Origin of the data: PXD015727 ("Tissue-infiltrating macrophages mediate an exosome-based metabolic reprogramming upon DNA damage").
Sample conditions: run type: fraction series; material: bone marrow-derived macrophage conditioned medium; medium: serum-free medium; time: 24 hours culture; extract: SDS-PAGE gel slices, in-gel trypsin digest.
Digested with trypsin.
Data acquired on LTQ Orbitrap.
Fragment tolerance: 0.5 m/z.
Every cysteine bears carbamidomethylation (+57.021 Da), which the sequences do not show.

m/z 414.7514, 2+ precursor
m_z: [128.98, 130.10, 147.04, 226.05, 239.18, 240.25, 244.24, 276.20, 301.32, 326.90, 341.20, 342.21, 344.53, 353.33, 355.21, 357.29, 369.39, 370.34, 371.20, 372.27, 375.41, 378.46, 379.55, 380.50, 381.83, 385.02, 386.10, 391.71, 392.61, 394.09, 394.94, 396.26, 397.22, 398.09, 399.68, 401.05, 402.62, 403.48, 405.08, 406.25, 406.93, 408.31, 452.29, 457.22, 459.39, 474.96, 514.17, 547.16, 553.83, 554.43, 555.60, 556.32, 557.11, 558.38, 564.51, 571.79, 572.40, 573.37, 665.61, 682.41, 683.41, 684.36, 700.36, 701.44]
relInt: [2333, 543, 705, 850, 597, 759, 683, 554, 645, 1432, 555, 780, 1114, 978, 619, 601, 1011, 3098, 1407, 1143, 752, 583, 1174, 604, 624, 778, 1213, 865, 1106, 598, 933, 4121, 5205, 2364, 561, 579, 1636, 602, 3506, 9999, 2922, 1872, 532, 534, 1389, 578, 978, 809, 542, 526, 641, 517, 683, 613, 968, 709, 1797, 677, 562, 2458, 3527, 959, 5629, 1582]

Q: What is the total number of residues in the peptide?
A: It has 7 residues.

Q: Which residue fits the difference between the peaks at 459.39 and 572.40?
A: gap=113.01; residue=leucine or isoleucine (L/I); residue mass=113.08

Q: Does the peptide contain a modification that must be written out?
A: No, none.

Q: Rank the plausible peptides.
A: KQLSPQK - 99%

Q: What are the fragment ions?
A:
239.18,b2-H2O
240.25,b2-NH3
353.33,b3-NH3
355.21,y3-NH3
370.34,b3
372.27,y3
459.39,y4
572.40,y5
573.37,y5 13C
682.41,b6
683.41,y6-NH3
684.36,y6-NH3 13C
700.36,y6
701.44,y6 13C

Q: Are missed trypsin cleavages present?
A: Yes, 1: after K1.

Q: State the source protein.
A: Integrin beta-2 (Itgb2, P11835), residues 97 to 103.

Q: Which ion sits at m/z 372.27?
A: mz=372.27; ion=y3; description=the last 3 residues (PQK), charge 1+

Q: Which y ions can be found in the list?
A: y3, y4, y5 and y6.